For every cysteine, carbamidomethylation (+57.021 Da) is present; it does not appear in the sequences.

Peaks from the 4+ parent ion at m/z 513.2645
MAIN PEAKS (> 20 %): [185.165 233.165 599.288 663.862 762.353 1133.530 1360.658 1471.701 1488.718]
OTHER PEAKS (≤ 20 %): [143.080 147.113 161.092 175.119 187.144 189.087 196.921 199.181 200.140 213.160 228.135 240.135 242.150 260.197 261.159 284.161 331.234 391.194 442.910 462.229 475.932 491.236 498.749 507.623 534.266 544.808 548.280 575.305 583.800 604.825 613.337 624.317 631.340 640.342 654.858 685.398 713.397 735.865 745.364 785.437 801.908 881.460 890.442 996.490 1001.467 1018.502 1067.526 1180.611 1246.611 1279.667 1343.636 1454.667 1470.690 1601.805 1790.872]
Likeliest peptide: FLSTIQNLDQKYHATDR (0.99)
Calculated monoisotopic mass: 2049.0280 Da
Explained intensity: 48%
Bonds covered: 13 of 16
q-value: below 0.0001
Taxon: Sordaria macrospora
Stretches of unproven order: F1-L2, S3-T4, T15-D16
Marked peaks: 233.165 (a2), 1471.701 (y12-NH3), 1360.658 (y11), 599.288 (y5), 762.353 (y6), 1488.718 (y12), 1133.530 (y9), 462.229 (y4), 1001.467 (y8-NH3), 1601.805 (y13), 175.119 (y1), 1018.502 (y8), 1246.611 (y10), 1470.690 (y12-H2O), 261.159 (b2), 890.442 (y7), 1343.636 (y11-NH3), 189.087 (internal ST), 161.092 (internal ST-CO), 391.194 (y3), 242.150 (internal IQ), 735.865 (y12-H2O++), 228.135 (internal NL), 200.140 (internal NL-CO)

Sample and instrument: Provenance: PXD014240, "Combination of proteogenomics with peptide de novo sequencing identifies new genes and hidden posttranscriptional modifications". Taxon: Sordaria macrospora. Recorded for this sample: strain: R19027 (wild type); genotype: wild type; genome: PRJNA391581; material: mycelium; time: 7 days; medium: BMM liquid medium; method: trypsin digestion, pH 8. The sample was digested using trypsin.